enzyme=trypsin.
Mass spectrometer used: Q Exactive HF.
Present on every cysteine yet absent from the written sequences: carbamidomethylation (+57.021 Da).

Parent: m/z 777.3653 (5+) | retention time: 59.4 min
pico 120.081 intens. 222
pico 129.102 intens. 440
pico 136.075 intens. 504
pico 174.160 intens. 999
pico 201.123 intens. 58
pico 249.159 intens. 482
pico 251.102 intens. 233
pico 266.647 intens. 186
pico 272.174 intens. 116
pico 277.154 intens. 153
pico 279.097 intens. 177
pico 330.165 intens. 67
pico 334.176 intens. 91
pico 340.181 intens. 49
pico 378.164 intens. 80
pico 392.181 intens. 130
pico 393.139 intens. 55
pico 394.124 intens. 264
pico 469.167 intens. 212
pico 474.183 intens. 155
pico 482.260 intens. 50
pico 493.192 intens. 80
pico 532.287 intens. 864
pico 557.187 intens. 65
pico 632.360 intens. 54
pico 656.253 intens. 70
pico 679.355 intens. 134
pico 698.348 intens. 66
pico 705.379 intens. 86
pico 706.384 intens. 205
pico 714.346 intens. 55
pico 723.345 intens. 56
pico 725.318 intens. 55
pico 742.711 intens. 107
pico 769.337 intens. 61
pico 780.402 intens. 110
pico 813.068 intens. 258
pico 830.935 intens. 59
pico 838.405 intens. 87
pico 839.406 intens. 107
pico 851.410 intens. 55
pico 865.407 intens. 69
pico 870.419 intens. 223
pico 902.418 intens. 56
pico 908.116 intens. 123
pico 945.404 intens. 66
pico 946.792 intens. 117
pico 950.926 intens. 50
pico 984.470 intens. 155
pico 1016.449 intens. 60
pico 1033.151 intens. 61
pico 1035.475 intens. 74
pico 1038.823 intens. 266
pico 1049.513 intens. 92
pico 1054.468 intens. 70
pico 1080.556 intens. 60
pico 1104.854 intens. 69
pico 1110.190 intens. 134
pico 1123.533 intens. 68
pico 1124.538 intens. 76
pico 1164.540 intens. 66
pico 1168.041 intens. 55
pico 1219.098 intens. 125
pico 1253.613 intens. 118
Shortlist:
#1 IYDYDVYNDLGDPDKGENHARPVLGGNDTFPYPR - 90%
Modified residues: none
Elemental formula: C173H248N46O57
Theoretical neutral mass: 3881.7921 Da
Precursor error: -0.5 ppm
Precursor neutral mass: 3881.790 Da
Stretches of unproven order: I1-Y2, D5-V6, N8-D9, P13-D28, P31-Y32, P33-R34
Peak identities:
| m/z | ion |
|---|---|
| 120.08 | Imm-F |
| 136.08 | Imm-Y |
| 249.16 | a2 |
| 251.10 | YD-CO internal |
| 266.65 | y4(2+) |
| 272.17 | y2 |
| 277.15 | b2 |
| 279.10 | YD internal |
| 340.18 | y5(2+) |
| 378.16 | YDV internal |
| 392.18 | b3 |
| 393.14 | YND internal |
| 394.12 | DYD internal |
| 493.19 | DYDV internal |
| 532.29 | y4 |
| 557.19 | YDYD internal |
| 679.36 | y5 |
| 769.34 | b6 |
| 780.40 | y6 |
| 813.07 | y22(3+) |
| 851.41 | y23(3+) |
| 870.42 | y24(3+) |
| 908.12 | y25(3+) |
| 984.47 | y27(3+) |
| 1038.82 | y28(3+) |
| 1110.19 | y30(3+) |
| 1164.54 | y31(3+) |
| 1219.10 | y22(2+) |